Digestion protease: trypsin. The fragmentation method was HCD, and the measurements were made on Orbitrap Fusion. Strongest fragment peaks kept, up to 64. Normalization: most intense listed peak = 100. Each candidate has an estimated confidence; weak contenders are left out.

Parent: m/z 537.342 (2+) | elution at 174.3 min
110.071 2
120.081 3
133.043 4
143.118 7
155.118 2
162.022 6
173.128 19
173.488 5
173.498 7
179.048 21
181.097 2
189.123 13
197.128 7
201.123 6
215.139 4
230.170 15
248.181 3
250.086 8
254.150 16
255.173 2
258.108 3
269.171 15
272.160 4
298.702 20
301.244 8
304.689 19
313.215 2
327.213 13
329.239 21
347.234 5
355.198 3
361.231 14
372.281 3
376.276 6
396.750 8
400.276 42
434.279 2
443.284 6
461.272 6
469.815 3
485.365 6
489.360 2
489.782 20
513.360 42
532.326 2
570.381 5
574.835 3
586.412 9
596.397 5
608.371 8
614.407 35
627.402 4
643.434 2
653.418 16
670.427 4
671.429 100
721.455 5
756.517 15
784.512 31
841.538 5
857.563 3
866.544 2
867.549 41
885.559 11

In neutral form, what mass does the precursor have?
By the relation M = (m/z − 1.00728) × 2, M is 1072.669 Da.

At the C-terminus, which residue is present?
It is alanine (A).

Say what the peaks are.
189.123 y2 +VA | 329.239 b1 +(tmt)-V | 400.276 b2 +A | 513.360 b3 +L | 614.407 b4 +T | 671.429 b5 +G | 784.512 b6 +L | 885.559 b7 +T | 272.160 y3-H2O | 596.397 b4-H2O | 653.418 b5-H2O | 867.549 b7-H2O | 301.244 a1 | 372.281 a2 | 485.365 a3 | 586.412 a4 | 643.434 a5 | 756.517 a6 | 857.563 a7 | 173.128 internal TV-CO | 197.128 internal LT-H2O | 201.123 internal TV | 215.139 internal LT | 230.170 intact tag

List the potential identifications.
(tmt)-VALTGLTVA (high)

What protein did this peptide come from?
ATP synthase subunit beta (ATP5F1B, K7GLT8), residues 324 to 332; the same sequence is also encoded elsewhere (other genes: 5).